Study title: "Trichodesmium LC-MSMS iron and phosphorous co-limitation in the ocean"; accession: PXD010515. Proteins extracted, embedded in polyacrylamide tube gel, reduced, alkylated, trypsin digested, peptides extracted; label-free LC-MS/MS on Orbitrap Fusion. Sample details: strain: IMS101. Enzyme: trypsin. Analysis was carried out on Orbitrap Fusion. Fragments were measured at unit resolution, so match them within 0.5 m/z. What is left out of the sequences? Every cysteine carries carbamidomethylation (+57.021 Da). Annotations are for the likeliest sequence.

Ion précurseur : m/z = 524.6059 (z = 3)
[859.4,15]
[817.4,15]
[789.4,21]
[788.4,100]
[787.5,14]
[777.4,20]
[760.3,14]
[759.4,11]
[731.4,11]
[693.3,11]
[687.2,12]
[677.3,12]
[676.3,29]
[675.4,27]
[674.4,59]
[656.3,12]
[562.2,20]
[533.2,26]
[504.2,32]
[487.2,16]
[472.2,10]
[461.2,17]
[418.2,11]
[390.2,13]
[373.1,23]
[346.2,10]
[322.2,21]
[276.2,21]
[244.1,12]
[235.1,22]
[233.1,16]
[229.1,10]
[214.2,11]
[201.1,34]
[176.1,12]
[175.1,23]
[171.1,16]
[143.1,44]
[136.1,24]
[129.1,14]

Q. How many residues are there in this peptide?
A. Number of residues: 15.

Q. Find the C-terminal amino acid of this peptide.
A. Arginine (R)

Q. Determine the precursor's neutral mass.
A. 1570.796 Da, calculated as (m/z − 1.00728) × 3.

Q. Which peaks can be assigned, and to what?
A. 175.1 y1, 276.2 y2, 504.2 y4, 674.4 y6, 787.5 y7, 171.1 b2, 472.2 b5, 487.2 y4-NH3, 656.3 y6-H2O, 143.1 a2, 675.4 y6 isotope

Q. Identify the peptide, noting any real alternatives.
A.
* AVDADGQQLGIVETR (confidence 0.99)